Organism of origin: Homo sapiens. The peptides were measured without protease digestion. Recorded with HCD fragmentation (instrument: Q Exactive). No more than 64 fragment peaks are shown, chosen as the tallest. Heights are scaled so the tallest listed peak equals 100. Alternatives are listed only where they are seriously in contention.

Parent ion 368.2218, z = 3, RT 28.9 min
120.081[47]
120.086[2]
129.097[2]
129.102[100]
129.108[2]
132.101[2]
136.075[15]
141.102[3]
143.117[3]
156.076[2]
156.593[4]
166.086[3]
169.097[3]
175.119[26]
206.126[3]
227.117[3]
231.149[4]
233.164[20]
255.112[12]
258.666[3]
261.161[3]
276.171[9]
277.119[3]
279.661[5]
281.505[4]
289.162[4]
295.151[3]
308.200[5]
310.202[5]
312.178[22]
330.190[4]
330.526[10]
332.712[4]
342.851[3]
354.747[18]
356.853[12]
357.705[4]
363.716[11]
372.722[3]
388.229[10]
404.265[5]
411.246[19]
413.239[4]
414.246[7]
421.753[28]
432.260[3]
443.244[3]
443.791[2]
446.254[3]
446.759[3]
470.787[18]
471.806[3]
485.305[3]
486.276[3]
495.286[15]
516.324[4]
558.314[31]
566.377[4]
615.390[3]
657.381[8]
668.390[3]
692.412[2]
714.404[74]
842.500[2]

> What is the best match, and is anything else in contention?
IFKGVFVHR
Probability: 0.99

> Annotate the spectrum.
| m/z | ion |
|---|---|
| 120.08 | imm. F |
| 156.59 | y2++ |
| 175.12 | y1 |
| 206.13 | y3++ |
| 233.16 | a2 |
| 261.16 | b2 |
| 276.17 | int(FK) |
| 279.66 | y4++ |
| 281.51 | y7+++ |
| 295.15 | y2-NH3 |
| 312.18 | y2 |
| 330.53 | y8+++ |
| 357.71 | y6++ |
| 411.25 | y3 |
| 413.24 | y7-NH3++ |
| 421.75 | y7++ |
| 432.26 | int(FKGV) |
| 495.29 | y8++ |
| 558.31 | y4 |
| 657.38 | y5 |
| 692.41 | b6 |
| 714.40 | y6 |
| 842.50 | y7 |